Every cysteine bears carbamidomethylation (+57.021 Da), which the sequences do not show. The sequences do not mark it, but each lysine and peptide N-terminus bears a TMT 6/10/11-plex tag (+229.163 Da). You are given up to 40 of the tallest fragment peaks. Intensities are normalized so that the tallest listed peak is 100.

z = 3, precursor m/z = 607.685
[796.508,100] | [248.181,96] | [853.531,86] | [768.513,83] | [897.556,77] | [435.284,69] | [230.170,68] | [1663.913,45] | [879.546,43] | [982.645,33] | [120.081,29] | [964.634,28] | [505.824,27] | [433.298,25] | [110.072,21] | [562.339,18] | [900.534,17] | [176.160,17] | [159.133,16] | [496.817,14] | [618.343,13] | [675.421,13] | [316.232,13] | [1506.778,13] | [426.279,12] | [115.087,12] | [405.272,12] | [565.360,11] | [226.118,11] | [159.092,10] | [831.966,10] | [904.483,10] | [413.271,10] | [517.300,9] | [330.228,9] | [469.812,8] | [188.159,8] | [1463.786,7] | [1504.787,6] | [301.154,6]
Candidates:
#1 TWTFRPQLEGK: strong
Share of listed intensity explained: 19% | Bond coverage: 6 of 10 | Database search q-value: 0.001 | Protein: Nucleoplasmin-2 (NPM2, Q86SE8) | Protein positions: 29-39 | Protein's organism: Homo sapiens | Measured neutral mass: 1820.033 Da
Peaks accounted for:
* 433.298 = y2 +GK
* 562.339 = y3 +E
* 675.421 = y4 +L
* 900.534 = y6 +PQ
* 517.300 = b2 +TW
* 618.343 = b3 +T
* 904.483 = b5-17
* 120.081 = imm(F)
* 159.092 = imm(W)
* 230.170 = intact tag

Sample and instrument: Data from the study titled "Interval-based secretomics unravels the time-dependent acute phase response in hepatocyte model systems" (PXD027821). organism=Homo sapiens. Sample conditions: material: secretome (cell culture supernatant). Proteolysis: trypsin. Instrument used: Q Exactive.